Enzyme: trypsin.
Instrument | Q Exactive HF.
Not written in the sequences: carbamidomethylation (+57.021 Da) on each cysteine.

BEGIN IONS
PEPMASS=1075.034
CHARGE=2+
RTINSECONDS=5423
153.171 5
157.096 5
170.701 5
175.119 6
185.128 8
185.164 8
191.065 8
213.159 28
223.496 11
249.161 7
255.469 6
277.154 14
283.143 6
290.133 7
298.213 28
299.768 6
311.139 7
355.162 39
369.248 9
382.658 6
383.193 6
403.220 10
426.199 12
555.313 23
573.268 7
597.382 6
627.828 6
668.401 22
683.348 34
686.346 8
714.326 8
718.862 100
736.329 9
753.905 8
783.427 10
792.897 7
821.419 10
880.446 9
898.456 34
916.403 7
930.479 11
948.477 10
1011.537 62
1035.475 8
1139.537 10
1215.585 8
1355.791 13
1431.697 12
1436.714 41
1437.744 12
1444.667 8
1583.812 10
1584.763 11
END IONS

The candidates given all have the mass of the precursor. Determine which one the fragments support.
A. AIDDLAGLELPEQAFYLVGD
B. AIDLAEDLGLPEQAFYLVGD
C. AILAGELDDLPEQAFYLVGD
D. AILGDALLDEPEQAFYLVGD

It is C, AILAGELDDLPEQAFYLVGD. Looking at matched b and y ions, we get 8 for A, 8 for B, 13 for C and 8 for D.

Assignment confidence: 0.99
Annotation: 191.065 y2, 290.133 y3, 403.220 y4, 185.128 b2, 298.213 b3, 369.248 b4, 555.313 b6, 668.401 b7, 783.427 b8, 898.456 b9, 1011.537 b10, 1436.714 b14, 1583.812 b15, 880.446 b9-H2O, 355.162 internal-PEQ, 426.199 internal-PEQA, 573.268 internal-PEQAF, 736.329 internal-PEQAFY